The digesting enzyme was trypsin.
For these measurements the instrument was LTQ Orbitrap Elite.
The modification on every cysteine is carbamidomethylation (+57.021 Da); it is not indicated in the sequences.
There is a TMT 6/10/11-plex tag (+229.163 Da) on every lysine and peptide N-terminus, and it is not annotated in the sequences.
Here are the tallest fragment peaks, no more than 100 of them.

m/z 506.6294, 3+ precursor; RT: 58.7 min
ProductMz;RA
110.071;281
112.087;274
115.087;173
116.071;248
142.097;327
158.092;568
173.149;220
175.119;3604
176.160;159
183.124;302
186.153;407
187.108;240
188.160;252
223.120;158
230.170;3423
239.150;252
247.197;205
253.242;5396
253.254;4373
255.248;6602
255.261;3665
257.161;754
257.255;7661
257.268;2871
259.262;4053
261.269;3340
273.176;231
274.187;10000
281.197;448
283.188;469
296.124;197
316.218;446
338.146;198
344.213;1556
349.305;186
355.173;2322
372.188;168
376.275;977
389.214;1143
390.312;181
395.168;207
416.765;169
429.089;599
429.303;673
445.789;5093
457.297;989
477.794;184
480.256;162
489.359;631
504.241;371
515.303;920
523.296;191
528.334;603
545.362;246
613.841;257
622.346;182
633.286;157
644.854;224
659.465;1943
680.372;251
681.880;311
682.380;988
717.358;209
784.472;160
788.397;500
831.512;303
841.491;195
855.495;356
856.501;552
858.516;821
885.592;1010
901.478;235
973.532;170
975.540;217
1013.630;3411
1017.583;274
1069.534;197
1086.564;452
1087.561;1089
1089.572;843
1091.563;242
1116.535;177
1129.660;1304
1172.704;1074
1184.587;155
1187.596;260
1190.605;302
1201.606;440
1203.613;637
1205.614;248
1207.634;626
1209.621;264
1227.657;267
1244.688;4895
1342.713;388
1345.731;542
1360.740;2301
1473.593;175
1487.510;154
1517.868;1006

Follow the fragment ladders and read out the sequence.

The precursor has m/z 506.6294 and charge 3+, which gives a neutral mass of 1516.866 Da.

The y-ion series, read from the C-terminus, with a start of 19.018 (water plus a proton):
y1 175.119: +156.101 = R
y2 274.187: +99.068 = V
y3 389.214: +115.027 = D
y4 504.241: +115.027 = D
y5 633.286: +129.045 = E
MH+ minus the last y ion: 884.59 = a gap, left open

In the b series, reading runs from the N-terminus and begins at a proton (1.007):
b1 344.213: +343.206 = N with the terminal +229.16
b2 457.297: +113.084 = L/I
b3 528.334: +71.037 = A
b4 885.592: +357.258 = K(+229.16)
b6 1129.660: +244.068 = a mass that would fit D + E
b7 1244.688: +115.028 = D
From: last b ion; to: whole peptide (MH+ - H2O); difference: 255.18 = a mass that would fit R + V

The peptide that matches is NLAKEDDVR, with a calculated mass of 1516.862 Da. Telling L from I takes more than these masses.

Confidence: 99%
Fragment assignments:
mz,ion
112.087,imm R-17
158.092,y1-17
175.119,y1
230.170,tag ion
257.161,y2-17
274.187,y2
316.218,a1
344.213,b1
372.188,y3-17
389.214,y3
429.303,a2
457.297,b2
504.241,y4
528.334,b3
613.841,b7-18^2+
633.286,y5
717.358,int(KEDD)
885.592,b4
1129.660,b6
1227.657,b7-17
1244.688,b7
1517.868,precursor